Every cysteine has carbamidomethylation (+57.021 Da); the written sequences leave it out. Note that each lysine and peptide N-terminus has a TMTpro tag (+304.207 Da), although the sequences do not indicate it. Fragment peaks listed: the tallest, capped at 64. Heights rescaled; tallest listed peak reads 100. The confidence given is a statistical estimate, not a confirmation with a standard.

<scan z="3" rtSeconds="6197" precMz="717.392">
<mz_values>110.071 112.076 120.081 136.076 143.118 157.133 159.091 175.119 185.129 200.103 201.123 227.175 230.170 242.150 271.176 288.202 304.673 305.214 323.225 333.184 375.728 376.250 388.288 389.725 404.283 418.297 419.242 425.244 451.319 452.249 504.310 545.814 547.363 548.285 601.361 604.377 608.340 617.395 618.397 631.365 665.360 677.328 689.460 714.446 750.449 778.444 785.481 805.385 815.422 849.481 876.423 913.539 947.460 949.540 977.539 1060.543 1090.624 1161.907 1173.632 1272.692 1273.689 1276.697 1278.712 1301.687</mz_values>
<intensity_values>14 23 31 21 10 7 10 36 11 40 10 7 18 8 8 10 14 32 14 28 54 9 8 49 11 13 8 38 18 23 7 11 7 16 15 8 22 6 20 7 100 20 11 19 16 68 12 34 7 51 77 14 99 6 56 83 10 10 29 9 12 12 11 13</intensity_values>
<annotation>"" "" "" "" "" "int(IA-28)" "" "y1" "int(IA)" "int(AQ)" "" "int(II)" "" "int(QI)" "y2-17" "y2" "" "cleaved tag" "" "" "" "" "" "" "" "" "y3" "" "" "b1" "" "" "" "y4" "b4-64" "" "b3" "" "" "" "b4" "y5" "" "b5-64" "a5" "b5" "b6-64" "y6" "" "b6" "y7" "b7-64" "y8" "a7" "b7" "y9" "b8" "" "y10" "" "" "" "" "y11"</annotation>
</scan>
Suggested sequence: M[+15.9949]VGGIAQIIAAQEEMLR 0.99
Modified residues: oxidation on M1
Explained intensity: 64%
Cleavages seen: 15 of 16
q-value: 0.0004
Protein's organism: Homo sapiens
Residues whose order the peaks leave open: V2-G3

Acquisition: This one is from Homo sapiens. Cleaved with trypsin. Spectra were recorded on Orbitrap Exploris 480 using HCD fragmentation.